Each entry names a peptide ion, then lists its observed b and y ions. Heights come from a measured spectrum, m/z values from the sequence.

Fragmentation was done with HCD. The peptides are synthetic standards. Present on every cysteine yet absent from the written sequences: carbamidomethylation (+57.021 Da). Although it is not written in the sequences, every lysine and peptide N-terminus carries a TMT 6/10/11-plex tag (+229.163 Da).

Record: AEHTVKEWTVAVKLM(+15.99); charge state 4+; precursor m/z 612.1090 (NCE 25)
[166.0532,18] y1
[279.1373,45] y2
[403.7540,18] y5++
[418.5800,18] b7+++
[480.6064,27] b8+++
[514.2890,55] b9+++
[547.3118,55] b10+++
[570.9908,100] b11+++
[596.8517,18] y8++
[604.0136,27] b12+++
[636.3952,45] y3
[723.0996,100] b13+++
[735.4636,27] y4
[760.7943,27] b14+++
[770.9298,18] b9++
[806.5007,36] y5
[820.4641,18] b10++
[855.9826,18] b11++
[905.5692,9] y6

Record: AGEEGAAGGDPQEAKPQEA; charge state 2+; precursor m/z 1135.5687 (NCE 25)
[301.2073,4] b1
[444.2089,16] y4
[487.2714,5] b3
[616.3140,10] b4
[673.3354,3] b5
[744.3726,7] b6
[801.4668,10] y5
[815.4097,13] b7
[872.5039,10] y6
[913.9679,91] b15++
[929.4526,2] b9
[962.4943,2] b16++
[985.4687,3] y18++
[1001.5465,2] y7
[1026.5236,10] b17++
[1044.4795,100] b10
[1091.0448,26] b18++
[1226.6578,79] y9
[1269.5908,2] b12
[1341.6848,2] y10
[1398.6334,5] b13
[1455.7277,4] y12
[1526.7648,3] y13
[1654.8234,2] y15
[1826.9285,1] b15

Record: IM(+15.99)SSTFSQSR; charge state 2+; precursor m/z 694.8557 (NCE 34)
[175.1190,57] y1
[262.1510,11] y2
[343.2543,100] b1
[390.2096,7] y3
[477.2416,8] y4
[490.2897,11] b2
[577.3217,6] b3
[624.3100,11] y5
[664.3537,6] b4
[725.3577,8] y6
[765.4014,11] b5
[812.3897,15] y7
[899.4218,16] y8
[912.4698,8] b6
[999.5018,5] b7
[1046.4572,11] y9
[1127.5604,4] b8

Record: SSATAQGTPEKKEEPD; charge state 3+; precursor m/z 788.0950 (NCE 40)
[134.0448,4] y1
[231.0975,41] y2
[317.2022,47] b1
[404.2343,54] b2
[475.2714,77] b3
[576.3190,100] b4
[602.3529,25] y6++
[647.3562,81] b5
[715.4006,70] y8++
[758.9222,19] b11++
[765.9244,11] y9++
[775.4147,64] b6
[794.4351,11] y10++
[832.4362,57] b7
[846.4406,26] y5
[933.4839,55] b8
[937.5511,8] b12++
[944.5068,10] y13++
[980.0254,13] y14++
[1159.5792,15] b10
[1203.6985,14] y6
[1332.7411,8] y7
[1429.7938,33] y8